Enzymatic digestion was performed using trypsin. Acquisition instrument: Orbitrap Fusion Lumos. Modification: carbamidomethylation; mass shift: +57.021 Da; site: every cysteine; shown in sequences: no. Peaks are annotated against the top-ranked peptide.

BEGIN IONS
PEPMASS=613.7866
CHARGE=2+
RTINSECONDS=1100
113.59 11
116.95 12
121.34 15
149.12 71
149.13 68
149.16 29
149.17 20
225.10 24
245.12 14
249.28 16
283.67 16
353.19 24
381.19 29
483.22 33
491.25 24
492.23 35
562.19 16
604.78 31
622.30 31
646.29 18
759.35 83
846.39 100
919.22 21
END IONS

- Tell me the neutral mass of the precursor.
  1225.559 Da. Working: subtract the proton mass 1.00728 from the m/z, then multiply by 2.

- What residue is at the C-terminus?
  Arginine (R)

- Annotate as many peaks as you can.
  int HS (225.10); a4 (353.19); b4 (381.19); y8-H2O^2 (483.22); y4 (491.25); y8^2 (492.23); p-H2O^2 (604.78); y5 (622.30); y6 (759.35); y7 (846.39)

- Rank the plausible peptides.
  SGVHSHMTNTR
Reliability: secure
Next best: none found

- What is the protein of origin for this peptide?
  5-oxoprolinase (OPLAH, O14841), residues 1134 to 1144.